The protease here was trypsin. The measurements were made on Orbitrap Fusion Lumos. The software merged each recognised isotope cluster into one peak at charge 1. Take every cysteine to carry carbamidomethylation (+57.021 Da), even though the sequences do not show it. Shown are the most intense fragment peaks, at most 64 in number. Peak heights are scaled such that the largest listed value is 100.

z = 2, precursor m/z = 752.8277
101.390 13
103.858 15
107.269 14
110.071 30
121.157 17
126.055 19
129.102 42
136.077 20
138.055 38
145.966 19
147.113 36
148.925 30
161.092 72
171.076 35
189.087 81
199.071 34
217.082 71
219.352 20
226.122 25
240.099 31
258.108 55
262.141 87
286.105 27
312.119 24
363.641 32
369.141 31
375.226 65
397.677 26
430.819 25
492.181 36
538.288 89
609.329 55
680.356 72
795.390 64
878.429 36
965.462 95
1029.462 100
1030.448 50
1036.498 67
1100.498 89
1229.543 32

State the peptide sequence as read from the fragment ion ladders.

Precursor m/z = 752.8277, charge = 2+, neutral mass = 1503.641 Da.

Start at 19.018 (water plus a proton) and follow the y series from the C-terminus:
y1 147.113: +128.095 = K
y2 262.141: +115.028 = D
y3 375.226: +113.085 = L/I
y4 538.288: +163.062 = Y
y5 609.329: +71.041 = A
y6 680.356: +71.027 = A
y7 795.390: +115.034 = D
y9 1029.462: +234.072 = a gap (could be M(+15.99) + S, in either order)
y10 1100.498: +71.036 = A
y11 1229.543: +129.045 = E
From the final y ion to the whole peptide (MH+): 275.11 = a gap (could be M(+15.99) + Q, in either order)

So far the sequence reads [275.11 Da]EA[234.072 Da]DAAYLDK, with masses in place of the unread parts. I and L are not distinguished.

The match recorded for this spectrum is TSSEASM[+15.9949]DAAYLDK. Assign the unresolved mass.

275.11 Da is TSS, whose residues add up to 275.112.
234.072 Da is SM[+15.9949], whose residues add up to 234.067.
Total: 1503.640 Da calculated, 1503.641 Da from the precursor.

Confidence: 0.99
Identified fragments: {"129.102": "y1-H2O", "136.077": "imm Y", "147.113": "y1", "161.092": "a2", "171.076": "b2-H2O", "189.087": "b2", "199.071": "int SE-H2O", "217.082": "int SE", "258.108": "b3-H2O", "262.141": "y2", "375.226": "y3", "538.288": "y4", "609.329": "y5", "680.356": "y6", "795.390": "y7", "878.429": "y8-CH4SO", "965.462": "y9-CH4SO", "1029.462": "y9", "1036.498": "y10-CH4SO", "1100.498": "y10", "1229.543": "y11"}